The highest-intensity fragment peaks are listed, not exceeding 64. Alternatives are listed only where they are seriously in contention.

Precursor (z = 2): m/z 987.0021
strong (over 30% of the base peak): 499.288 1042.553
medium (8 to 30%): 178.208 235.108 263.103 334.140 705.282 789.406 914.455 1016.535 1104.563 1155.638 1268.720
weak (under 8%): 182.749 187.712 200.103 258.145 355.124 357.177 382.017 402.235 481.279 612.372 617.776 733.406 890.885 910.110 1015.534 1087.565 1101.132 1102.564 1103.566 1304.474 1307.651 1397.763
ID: DFAQNELLPGVIERDEK 90%
Formula: C86H137N23O30 | Mass error: -0.3 ppm | Share of listed intensity explained: 53% | Bonds covered: 7 of 16 | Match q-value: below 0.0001 | Protein's organism: Flavobacterium johnsoniae | Observed mass: 1971.990 Da | Residues whose order the peaks leave open: D1-F2, Q4-N5, P9-V11, I12-K17
Annotation: 200.103 = internal AQ | 235.108 = a2 | 258.145 = y2-H2O | 263.103 = b2 | 334.140 = b3 | 357.177 = internal NEL | 705.282 = b6 | 789.406 = y6 | 1042.553 = y9 | 1155.638 = y10 | 1268.720 = y11 | 1397.763 = y12

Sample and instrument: Species: Flavobacterium johnsoniae UW101. Recorded for this sample: strain: UW101; extract: SDS-PAGE gel bands, trypsin digest. Proteins were subjected to digestion with trypsin. MS/MS acquired on Orbitrap Fusion Lumos.